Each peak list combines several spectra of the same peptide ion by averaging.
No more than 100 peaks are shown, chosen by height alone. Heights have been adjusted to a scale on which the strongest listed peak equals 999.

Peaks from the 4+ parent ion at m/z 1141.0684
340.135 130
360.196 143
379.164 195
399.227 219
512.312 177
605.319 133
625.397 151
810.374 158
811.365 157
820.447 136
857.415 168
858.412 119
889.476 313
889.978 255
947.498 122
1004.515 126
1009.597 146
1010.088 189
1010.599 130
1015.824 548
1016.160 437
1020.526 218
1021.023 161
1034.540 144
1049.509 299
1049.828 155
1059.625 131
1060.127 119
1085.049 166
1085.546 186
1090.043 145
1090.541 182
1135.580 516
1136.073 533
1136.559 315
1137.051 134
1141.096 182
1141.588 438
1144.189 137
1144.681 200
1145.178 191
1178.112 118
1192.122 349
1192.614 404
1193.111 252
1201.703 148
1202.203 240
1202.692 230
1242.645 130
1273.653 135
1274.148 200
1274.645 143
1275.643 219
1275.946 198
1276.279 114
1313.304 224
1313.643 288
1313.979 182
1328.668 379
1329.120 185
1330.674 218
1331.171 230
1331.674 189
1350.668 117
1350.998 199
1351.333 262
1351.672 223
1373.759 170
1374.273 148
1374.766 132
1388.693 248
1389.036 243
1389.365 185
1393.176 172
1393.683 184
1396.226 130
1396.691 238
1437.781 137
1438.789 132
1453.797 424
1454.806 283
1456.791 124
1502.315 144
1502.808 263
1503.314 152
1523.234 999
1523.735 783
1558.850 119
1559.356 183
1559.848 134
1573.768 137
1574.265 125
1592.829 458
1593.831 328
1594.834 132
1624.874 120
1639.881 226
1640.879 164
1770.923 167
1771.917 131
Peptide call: GIEVLLLSDRIDEWMMNYLTEFDGKPFQSVSKVDESLEK
ID confidence: firm, 99%
PTMs: none; Molecular formula: C204H318N48O66S2; Monoisotopic mass: 4560.2444 Da; Intensity explained: 42%; Bond coverage: 16 of 38; Order taken from the database: G1-V4, L7-E13, F22-D23, G24-K25, P26-V30, S31-D34, E35-K39
Identified fragments: 399.227: b4, 512.312: b5, 605.319: y5, 625.397: b6, 820.447: b14 2+, 889.476: y16 2+, 889.978: y16 2+ M+1, 1020.526: y18 2+, 1021.023: y18 2+ M+1, 1034.540: y9, 1085.049: y19 2+, 1085.546: y19 2+ M+1, 1090.043: b18 2+, 1090.541: b18 2+ M+1, 1135.580: y20 2+, 1136.073: y20 2+ M+1, 1136.559: precursor-H2O 4+, 1192.122: y21 2+, 1192.614: y21 2+ M+1, 1193.111: y21 2+ M+2, 1273.653: y22 2+, 1274.148: y22 2+ M+1, 1274.645: y22 2+ M+2, 1330.674: y23 2+, 1331.171: y23 2+ M+1, 1331.674: y23 2+ M+2, 1350.668: y34 3+, 1350.998: y34 3+ M+1, 1351.333: y34 3+ M+2, 1351.672: y34 3+ M+3, 1453.797: b13, 1454.806: b13 M+1, 1592.829: y14, 1593.831: y14 M+1, 1594.834: y14 M+2, 1639.881: b14, 1640.879: b14 M+1, 1770.923: b15, 1771.917: b15 M+1

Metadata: Sample organism: Escherichia coli. Ion dissociation was performed by HCD.